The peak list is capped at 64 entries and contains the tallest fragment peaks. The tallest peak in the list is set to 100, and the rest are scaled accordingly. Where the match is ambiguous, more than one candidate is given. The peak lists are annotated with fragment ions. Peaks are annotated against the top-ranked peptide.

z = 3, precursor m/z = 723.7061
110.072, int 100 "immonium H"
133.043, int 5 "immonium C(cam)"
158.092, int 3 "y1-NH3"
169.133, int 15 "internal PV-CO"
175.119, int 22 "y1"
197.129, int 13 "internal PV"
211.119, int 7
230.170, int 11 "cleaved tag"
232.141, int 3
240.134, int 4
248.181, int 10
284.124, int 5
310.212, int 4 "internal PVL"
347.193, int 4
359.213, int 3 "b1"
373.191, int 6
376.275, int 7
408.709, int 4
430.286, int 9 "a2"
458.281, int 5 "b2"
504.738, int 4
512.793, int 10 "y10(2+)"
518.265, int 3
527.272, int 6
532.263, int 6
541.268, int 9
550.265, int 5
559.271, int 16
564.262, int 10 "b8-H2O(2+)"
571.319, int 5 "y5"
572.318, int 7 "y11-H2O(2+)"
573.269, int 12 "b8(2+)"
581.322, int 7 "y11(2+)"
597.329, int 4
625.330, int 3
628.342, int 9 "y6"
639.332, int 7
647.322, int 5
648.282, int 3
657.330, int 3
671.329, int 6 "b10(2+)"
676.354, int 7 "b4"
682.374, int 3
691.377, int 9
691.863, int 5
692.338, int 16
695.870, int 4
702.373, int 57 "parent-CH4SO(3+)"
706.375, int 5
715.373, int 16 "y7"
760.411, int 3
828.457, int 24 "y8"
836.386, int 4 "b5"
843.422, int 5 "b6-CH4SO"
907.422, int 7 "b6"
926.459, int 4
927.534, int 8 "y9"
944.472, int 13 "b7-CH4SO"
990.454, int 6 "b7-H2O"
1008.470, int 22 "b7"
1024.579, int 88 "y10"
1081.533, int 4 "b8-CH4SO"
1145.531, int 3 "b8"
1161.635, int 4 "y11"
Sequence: (+229.16)-EVM(+15.99)AC(+57.02)ATHPVLSGPAVER (prob. 99%)
Molecular formula: C89[13C]4H154N25[15N]O29S2
Precursor mass error: +2.0 ppm
Share of listed intensity explained: 75%
Cleavages seen: 13 of 17
From protein: Ribose-phosphate pyrophosphokinase (prs, A0A6P1ZM53)
Residues whose order the peaks leave open: M3-A4, P14-E17

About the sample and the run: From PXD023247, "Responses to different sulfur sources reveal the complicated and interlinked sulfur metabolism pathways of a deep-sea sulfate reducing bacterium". The sample originates from Oceanidesulfovibrio marinus. Conditions of this sample: run type: fraction series; strain: CS1; material: cells. Peptides were generated by digestion with trypsin. Run on Q Exactive Plus, fragmented with HCD.